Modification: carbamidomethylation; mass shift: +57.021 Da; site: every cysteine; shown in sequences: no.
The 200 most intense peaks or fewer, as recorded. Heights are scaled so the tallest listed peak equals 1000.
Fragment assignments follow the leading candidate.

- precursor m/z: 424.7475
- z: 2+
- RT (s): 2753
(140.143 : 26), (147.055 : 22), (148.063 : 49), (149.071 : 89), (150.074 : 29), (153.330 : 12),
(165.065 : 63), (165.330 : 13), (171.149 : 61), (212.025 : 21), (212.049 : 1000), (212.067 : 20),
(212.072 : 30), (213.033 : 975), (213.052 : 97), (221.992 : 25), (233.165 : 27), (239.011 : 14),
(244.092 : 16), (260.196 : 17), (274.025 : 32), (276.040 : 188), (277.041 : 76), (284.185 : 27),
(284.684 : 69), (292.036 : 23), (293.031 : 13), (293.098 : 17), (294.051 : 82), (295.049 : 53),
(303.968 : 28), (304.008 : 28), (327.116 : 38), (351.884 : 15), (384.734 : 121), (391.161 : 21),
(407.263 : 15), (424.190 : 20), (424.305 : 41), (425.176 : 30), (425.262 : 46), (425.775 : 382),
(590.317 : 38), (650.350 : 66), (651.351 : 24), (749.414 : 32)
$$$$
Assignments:
y2: 260.196
y3: 407.263
y5: 650.350
y6: 749.414
a2: 171.149
y5 isotope: 651.351
Proposed peptide: VVDQFLK (90%)
Precursor mass error: +0.1 ppm

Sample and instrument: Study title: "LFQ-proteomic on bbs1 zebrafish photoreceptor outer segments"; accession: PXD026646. The biological source of the sample is Danio rerio. Conditions of this sample: material: photoreceptor outer segments (retina); genotype: bbs1 knockout; time: adult, 5 months; extract: sucrose gradient enriched outer segments. Peptides were generated by digestion with trypsin. The peptide ions were fragmented by HCD; the mass spectrometer was Q Exactive HF.